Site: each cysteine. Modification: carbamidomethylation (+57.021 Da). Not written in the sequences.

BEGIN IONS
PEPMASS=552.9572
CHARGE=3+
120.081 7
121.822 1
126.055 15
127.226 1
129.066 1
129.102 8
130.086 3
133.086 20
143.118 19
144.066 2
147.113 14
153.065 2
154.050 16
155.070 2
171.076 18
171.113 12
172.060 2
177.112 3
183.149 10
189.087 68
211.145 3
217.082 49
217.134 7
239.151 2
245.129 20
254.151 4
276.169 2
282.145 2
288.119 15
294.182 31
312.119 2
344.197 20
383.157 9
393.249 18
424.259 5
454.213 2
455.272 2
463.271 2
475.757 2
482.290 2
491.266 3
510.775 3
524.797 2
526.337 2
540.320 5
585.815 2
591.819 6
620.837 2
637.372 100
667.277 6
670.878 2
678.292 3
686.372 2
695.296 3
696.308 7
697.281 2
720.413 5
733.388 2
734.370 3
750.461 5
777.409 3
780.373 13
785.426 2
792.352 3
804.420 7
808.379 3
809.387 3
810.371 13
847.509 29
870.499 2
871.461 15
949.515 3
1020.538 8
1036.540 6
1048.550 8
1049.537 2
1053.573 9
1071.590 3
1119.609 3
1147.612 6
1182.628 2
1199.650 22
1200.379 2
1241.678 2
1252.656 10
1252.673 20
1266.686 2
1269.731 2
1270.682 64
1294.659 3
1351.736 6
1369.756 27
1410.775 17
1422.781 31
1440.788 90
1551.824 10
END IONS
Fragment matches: none made
First choice: not identified

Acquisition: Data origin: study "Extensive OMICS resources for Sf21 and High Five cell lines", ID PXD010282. Organisms in this study: Spodoptera frugiperda and Trichoplusia ni. Digestion: trypsin. These are deconvoluted peaks, so an ion of higher charge, the precursor included, can appear at its 1+ m/z.